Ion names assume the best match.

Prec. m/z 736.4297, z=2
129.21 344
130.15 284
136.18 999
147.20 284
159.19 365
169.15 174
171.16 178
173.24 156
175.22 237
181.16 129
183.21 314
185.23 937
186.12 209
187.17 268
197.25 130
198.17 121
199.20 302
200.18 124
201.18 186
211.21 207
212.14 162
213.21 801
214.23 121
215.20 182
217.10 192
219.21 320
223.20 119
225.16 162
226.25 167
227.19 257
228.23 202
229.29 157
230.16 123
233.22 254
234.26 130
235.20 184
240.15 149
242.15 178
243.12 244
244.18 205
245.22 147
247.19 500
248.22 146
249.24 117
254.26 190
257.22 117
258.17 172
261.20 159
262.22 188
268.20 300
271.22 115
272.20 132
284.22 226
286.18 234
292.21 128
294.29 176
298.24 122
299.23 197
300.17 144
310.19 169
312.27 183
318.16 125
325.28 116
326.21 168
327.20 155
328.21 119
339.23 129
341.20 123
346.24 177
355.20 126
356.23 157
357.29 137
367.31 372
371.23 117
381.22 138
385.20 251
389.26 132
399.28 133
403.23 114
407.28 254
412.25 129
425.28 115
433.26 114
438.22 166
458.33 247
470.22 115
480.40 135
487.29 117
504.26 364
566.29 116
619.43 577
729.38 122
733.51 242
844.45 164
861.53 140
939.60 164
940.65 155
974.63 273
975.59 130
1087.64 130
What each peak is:
* 129.21 = y1-H2O
* 147.20 = y1
* 185.23 = a2
* 213.21 = b2
* 284.22 = b3
* 294.29 = y2
* 367.31 = b4-H2O or y6++
* 407.28 = y3
* 480.40 = b5-H2O
* 619.43 = y5
* 733.51 = y6
* 844.45 = y7-NH3
* 861.53 = y7
* 974.63 = y8
* 975.59 = y8 isotope
* 1087.64 = y9
Matches:
1. LVATILQNPDLFK | 0.99
Chemical formula: C69H114N16O19; Mass error: +0.2 ppm; Cleavages seen: 10 of 12; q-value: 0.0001; Protein: Aspartate aminotransferase (LOC727622, A0A7M7MV57); Location: 299-311; Residues the ladder does not order: L1-V2, P9-D10

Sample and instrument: This sample is of Apis mellifera origin. Experimental condition: material: hemocytes; extract: cell-surface tryptic shaving peptides. The protein sample was treated with trypsin for digestion. Measured on Orbitrap Exploris 240 (HCD). Fragment tolerance: 0.5 m/z.